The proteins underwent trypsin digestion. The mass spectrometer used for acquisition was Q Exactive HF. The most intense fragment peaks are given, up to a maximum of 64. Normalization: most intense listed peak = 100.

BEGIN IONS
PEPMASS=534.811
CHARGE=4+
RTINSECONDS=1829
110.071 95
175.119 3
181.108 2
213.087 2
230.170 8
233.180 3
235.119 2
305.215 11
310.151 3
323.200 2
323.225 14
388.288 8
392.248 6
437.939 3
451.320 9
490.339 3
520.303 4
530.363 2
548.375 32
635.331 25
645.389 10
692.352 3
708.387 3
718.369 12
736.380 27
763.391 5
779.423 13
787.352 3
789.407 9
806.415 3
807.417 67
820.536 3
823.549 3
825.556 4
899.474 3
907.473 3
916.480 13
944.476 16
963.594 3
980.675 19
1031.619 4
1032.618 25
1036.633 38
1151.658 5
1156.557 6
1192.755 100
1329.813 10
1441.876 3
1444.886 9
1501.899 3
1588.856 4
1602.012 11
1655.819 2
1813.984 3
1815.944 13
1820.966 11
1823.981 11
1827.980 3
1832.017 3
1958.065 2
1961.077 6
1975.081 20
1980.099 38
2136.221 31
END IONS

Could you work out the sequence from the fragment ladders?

In neutral form, the 4+ precursor at m/z 534.811 has a mass of 2135.215 Da.

y ladder, read from the C-terminal end, beginning with water plus a proton (19.018):
y1 451.320: +432.302 = K(+304.21)
y2 548.375: +97.055 = P
y3 980.675: +432.300 = K(+304.21)
y5 1192.755: +212.080 = a mass that would fit D + P
y6 1329.813: +137.058 = H
y8 1501.899: +172.086 = a mass that would fit A + T
Whole peptide (MH+) minus the last y ion: 634.32 = an unresolved gap

From the N-terminus, the b series, with one proton (1.007) as its origin:
b1 392.248: +391.241 = S with the terminal +304.21
b2 520.303: +128.055 = Q
b3 635.331: +115.028 = D
b4 736.380: +101.049 = T
b5 807.417: +71.037 = A
b6 944.476: +137.059 = H
b8 1156.557: +212.081 = a mass that would fit D + P
b9 1588.856: +432.299 = K(+304.21)
Last b -> MH+ - H2O (whole peptide): 529.36 = a mass that would fit K(+304.21) + P

Combined: [+304.2071]-SQDTAH(212.081 Da)K[+304.2071]PK[+304.2071]. These steps give only the mass of each gap.

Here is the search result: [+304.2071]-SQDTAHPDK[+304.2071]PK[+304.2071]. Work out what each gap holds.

PD weighs 212.080, for the gap of 212.081.
Its calculated mass is 2135.216 Da, and the precursor gives 2135.215.

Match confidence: 99%
Labelled peaks: 110.071 (immonium H) | 213.087 (internal PD) | 235.119 (internal HP) | 305.215 (intact tag) | 310.151 (internal TAH) | 392.248 (b1) | 451.320 (y1) | 520.303 (b2) | 530.363 (y2-H2O) | 548.375 (y2) | 635.331 (b3) | 645.389 (internal PDK[+304.2071]) | 708.387 (a4) | 718.369 (b4-H2O) | 736.380 (b4) | 779.423 (a5) | 789.407 (b5-H2O) | 807.417 (b5) | 916.480 (a6) | 944.476 (b6) | 980.675 (y3) | 1156.557 (b8) | 1192.755 (y5) | 1329.813 (y6) | 1501.899 (y8) | 1588.856 (b9) | 2136.221 (precursor)